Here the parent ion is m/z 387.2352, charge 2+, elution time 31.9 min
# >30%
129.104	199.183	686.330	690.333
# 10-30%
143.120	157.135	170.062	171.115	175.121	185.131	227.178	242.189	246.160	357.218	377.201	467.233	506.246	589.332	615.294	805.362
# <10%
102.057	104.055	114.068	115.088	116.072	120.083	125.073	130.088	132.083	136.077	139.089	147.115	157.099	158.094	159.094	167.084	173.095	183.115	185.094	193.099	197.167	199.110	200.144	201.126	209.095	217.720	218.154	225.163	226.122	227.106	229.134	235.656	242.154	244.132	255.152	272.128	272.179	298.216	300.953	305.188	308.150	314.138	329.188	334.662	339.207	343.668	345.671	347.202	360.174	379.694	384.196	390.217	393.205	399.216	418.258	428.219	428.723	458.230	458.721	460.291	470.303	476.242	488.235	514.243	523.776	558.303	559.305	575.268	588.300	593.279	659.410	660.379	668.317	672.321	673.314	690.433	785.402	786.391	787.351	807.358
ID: IAELTAR (confidence 0.90)
Chemical formula: C33H60N10O11
Calculated monoisotopic mass: 772.4443 Da
Mass error: +14.9 ppm
Cleavages seen: 6 of 6
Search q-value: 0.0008
Identified fragments: {"175.121": "y1", "589.332": "y5", "157.135": "a2", "246.160": "y2", "185.131": "b2", "660.379": "y6", "102.057": "E immonium", "229.134": "y2-NH3", "158.094": "y1-NH3", "347.202": "y3", "460.291": "y4", "329.188": "y3-H2O"}

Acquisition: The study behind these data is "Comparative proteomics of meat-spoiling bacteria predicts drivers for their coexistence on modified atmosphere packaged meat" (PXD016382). Proteins were cut into peptides with trypsin. For these measurements the instrument was Q Exactive HF-X and fragmentation was done by HCD.